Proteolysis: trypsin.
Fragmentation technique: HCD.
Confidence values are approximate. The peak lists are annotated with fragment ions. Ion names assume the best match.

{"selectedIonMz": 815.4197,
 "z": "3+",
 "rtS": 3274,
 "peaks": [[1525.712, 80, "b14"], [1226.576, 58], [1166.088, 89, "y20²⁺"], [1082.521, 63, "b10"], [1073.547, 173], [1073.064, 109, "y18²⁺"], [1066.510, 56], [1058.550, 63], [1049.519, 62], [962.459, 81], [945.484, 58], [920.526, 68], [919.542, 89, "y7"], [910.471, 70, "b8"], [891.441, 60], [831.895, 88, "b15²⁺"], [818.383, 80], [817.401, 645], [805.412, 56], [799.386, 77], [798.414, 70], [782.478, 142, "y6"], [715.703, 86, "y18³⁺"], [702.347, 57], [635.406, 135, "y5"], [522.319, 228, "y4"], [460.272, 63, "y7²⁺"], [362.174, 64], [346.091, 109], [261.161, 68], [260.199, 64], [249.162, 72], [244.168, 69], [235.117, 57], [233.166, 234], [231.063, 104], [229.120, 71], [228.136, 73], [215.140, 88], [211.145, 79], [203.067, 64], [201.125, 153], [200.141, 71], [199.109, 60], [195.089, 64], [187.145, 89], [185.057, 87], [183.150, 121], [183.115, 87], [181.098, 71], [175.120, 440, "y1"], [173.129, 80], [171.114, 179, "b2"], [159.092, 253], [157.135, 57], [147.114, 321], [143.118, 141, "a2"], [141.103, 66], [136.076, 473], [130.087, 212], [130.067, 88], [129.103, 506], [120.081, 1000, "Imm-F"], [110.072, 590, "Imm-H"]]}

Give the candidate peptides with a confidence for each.
IGEPIDERGDINTDHFLPIHR
Probability: 90%